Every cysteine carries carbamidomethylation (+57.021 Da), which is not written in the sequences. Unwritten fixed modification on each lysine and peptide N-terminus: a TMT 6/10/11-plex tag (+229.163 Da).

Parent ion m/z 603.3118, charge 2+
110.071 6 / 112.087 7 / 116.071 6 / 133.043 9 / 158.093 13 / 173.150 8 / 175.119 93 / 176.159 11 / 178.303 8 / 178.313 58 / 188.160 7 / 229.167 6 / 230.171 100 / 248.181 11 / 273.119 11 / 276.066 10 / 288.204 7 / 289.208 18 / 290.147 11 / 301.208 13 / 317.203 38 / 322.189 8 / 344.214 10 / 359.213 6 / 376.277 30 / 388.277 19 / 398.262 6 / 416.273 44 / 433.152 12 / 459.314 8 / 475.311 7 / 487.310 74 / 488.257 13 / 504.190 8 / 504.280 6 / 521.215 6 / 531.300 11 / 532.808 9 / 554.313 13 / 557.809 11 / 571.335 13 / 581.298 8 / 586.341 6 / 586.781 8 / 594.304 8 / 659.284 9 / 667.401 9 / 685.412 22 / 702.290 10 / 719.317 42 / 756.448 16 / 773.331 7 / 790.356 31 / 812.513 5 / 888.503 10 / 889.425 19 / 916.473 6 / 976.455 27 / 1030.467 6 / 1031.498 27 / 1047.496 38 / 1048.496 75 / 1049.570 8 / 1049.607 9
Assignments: 175.119 is y1 +R, 290.147 is y2 +D, 521.215 is y4 +AC, 719.317 is y6 +PT, 790.356 is y7 +A, 889.425 is y8 +V, 317.203 is b1 +S, 416.273 is b2 +V, 487.310 is b3 +A, 685.412 is b5 +PT, 756.448 is b6 +A, 916.473 is b7 +C, 1031.498 is b8 +D, 158.093 is y1-NH3, 273.119 is y2-NH3, 433.152 is y3-NH3, 504.190 is y4-NH3, 702.290 is y6-NH3, 773.331 is y7-NH3, 398.262 is b2-H2O, 667.401 is b5-H2O, 289.208 is a1, 388.277 is a2, 459.314 is a3, 594.304 is p-H2O^2, 276.066 is CD internal, 112.087 is imm(R-NH3), 133.043 is imm(C(cam)), 230.171 is intact tag
Peptide: SVAPTACDR
Confidence: 99%
PTMs: only the fixed ones
Bonds covered: 7 of 8
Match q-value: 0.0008
Measured neutral mass: 1204.609 Da
Specificity: one end was not made by the enzyme
Order not shown by the fragments: P4-T5

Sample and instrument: Organism(s): Arabidopsis thaliana. Conditions of this sample: strain: Col-4; material: seedlings; genotype: wild type; medium: half-strength Murashige and Skoog, 1% sucrose, agar; fraction: 5. Proteins were subjected to digestion with trypsin. The fragmentation method was HCD, and the measurements were made on Orbitrap Fusion Lumos.